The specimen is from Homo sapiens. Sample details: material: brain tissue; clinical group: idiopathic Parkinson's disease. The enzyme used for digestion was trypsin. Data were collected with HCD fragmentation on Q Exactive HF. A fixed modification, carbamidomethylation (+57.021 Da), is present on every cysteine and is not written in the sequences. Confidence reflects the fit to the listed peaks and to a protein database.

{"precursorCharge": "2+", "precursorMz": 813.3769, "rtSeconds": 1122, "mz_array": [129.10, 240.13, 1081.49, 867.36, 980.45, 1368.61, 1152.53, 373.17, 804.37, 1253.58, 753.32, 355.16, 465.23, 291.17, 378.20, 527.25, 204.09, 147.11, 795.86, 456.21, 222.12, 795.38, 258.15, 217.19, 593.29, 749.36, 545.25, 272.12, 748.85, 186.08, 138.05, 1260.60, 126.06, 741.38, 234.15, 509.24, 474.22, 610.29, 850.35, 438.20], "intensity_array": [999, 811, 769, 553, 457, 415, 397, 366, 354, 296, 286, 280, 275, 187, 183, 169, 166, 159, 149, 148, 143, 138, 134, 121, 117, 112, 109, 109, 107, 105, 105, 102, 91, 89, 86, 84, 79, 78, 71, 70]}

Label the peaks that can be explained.
147.11 → y1
234.15 → y2
291.17 → y3
378.20 → y4
465.23 → y5
593.29 → y6
753.32 → y7
867.36 → y8
980.45 → y9
1081.49 → y10
1152.53 → y11
1253.58 → y12
1368.61 → y13
748.85 → y14 2+
258.15 → b2
373.17 → b3
474.22 → b4
545.25 → b5
129.10 → y1-H2O
850.35 → y8-NH3
240.13 → b2-H2O
355.16 → b3-H2O
456.21 → b4-H2O
527.25 → b5-H2O
741.38 → b7-H2O
804.37 → p-H2O 2+

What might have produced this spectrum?
EKDTATLNCQSSGSK
Chance of being right: 0.99

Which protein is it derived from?
Cell adhesion molecule 3 (CADM3, Q8N126), residues 144 to 158.